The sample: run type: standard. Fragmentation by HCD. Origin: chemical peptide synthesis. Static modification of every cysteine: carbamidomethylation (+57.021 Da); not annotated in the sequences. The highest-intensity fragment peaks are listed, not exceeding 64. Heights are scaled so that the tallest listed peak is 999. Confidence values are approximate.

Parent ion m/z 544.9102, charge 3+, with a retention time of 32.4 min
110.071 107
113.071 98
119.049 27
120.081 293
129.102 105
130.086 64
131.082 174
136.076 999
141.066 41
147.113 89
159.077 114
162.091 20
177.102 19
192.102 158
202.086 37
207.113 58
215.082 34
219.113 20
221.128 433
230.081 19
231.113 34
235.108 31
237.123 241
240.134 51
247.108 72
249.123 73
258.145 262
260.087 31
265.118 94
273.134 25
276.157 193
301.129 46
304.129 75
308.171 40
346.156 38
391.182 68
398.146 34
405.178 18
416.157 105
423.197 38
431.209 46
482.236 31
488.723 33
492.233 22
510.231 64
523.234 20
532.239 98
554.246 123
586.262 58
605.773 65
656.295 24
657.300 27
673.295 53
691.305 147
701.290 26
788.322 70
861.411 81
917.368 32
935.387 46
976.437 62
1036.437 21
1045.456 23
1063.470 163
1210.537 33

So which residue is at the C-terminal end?
K, that is, lysine.

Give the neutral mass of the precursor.
Taking the proton mass 1.00728 off the m/z and then multiplying by 3 gives 1631.709 Da.

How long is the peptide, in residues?
Residue count: 14.

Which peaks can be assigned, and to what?
110.071  H immonium
120.081  F immonium
129.102  y1-18
130.086  y1-17
131.082  a2
136.076  Y immonium
141.066  b2-18
147.113  y1
159.077  b2
207.113  int. FS-28
221.128  int. TF-28
231.113  int. TF-18
235.108  int. FS
237.123  int. TY-28
247.108  int. TY-18
249.123  int. TF
258.145  y2-18
260.087  int. SDG
265.118  int. TY
273.134  int. HY-28
276.157  y2
301.129  int. HY
304.129  b3-18
308.171  int. GLH
346.156  y5^2+
391.182  y3
405.178  b4-18
416.157  int. HYD
423.197  int. DGLH
431.209  y7^2+
488.723  y8^2+
523.234  y9-18^2+
532.239  y9^2+
554.246  y4
605.773  y10^2+
656.295  y11^2+
673.295  y5-18
691.305  y5
861.411  y7
976.437  y8
1045.456  y9-18
1063.470  y9
1210.537  y10

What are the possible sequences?
GTYTFSDGLHYDEK
ID confidence: 0.99
Competing matches: none

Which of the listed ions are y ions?
y1, y2, y3, y4, y5, y7, y8, y9, y10 and y11.

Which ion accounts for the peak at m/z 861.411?
The peak at m/z 861.411 belongs to y7, i.e. the last 7 residues (GLHYDEK), charge 1+.

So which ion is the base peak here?
The annotation at m/z 136.076 is Y immonium, which stands for the immonium ion of tyrosine.